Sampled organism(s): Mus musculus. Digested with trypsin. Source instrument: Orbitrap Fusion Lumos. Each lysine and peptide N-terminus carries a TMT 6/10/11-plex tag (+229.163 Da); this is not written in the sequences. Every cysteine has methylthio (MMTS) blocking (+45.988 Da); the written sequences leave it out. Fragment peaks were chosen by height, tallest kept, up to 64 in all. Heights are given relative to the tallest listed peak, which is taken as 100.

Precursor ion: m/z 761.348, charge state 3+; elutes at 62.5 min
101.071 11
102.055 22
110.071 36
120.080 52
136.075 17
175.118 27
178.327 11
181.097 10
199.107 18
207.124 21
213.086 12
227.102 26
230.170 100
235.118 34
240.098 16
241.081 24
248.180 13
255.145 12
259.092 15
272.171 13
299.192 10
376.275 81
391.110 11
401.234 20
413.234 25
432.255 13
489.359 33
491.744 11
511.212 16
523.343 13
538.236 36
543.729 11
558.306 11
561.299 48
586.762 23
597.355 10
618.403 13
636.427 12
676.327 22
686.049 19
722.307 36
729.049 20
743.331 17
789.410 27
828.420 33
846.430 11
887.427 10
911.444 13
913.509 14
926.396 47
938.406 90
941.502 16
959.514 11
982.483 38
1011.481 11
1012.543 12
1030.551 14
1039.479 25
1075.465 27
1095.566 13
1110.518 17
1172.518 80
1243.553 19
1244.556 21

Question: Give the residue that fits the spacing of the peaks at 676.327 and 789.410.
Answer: With a residue mass of 113.084, leucine or isoleucine (L/I) matches the gap of 113.083.

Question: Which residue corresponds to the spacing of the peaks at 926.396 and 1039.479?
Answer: The residue matching the gap of 113.083 is leucine or isoleucine (L/I), residue mass 113.084.

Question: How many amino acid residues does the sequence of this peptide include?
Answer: Length: 19 residues.

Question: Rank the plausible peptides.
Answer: S[Phospho]NPGGFGIAPHCLDEGTVR
ID confidence: 99%

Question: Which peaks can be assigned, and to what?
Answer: 230.170 (tag ion), 938.406 (y8), 1172.518 (y10), 120.080 (Imm-F), 561.299 (y5), 926.396 (b7), 538.236 (y9++), 110.071 (Imm-H), 722.307 (b5), 235.118 (internal-PH), 828.420 (b7-H3PO4), 789.410 (y7), 1075.465 (y9), 175.118 (y1), 413.234 (b2-H3PO4), 1039.479 (b8), 586.762 (y10++), 102.055 (Imm-E), 676.327 (y6), 207.124 (internal-PH-CO), 1244.556 (y11 13C), 1243.553 (y11), 1110.518 (b9), 941.502 (b8-H3PO4), 511.212 (b2), 432.255 (y4), 1012.543 (b9-H3PO4), 1011.481 (a8)